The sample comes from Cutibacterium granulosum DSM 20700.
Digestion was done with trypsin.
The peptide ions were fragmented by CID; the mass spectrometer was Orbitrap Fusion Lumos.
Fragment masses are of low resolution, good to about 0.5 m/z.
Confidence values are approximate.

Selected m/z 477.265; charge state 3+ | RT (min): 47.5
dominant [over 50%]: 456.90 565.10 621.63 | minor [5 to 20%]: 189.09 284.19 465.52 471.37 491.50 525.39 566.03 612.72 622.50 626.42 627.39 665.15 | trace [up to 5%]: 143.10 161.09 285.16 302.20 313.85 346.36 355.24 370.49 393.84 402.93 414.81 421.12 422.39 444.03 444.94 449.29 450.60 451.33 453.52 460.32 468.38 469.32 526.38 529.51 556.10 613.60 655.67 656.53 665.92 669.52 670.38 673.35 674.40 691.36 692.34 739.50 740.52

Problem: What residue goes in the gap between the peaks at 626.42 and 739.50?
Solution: A gap of 113.08 fits leucine or isoleucine (L/I), residue mass 113.08.

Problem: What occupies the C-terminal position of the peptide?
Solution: Lysine, symbol K.

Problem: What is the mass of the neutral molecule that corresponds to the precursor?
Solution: Mass (neutral) 1428.773 Da, computed as (m/z − 1.00728) × 3.

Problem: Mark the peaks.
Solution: 161.09 a2; 189.09 b2; 284.19 b3-H2O; 302.20 b3; 313.85 y6++; 451.33 y4-NH3; 468.38 y4; 469.32 y4 iso1; 491.50 y9++; 525.39 y5; 526.38 y5 iso1; 565.10 y10++; 621.63 y11++; 626.42 y6; 627.39 y6 iso1; 665.15 y12++; 673.35 b6-H2O; 691.36 b6; 692.34 b6 iso1; 739.50 y7; 740.52 y7 iso1

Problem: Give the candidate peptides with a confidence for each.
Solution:
* TSIFNQLTGLHAK - high, 99%

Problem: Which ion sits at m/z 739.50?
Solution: m/z: 739.50 | Ion: y7 | Description: the last 7 residues (LTGLHAK), charge 1+

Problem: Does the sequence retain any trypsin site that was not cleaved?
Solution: Count: 0.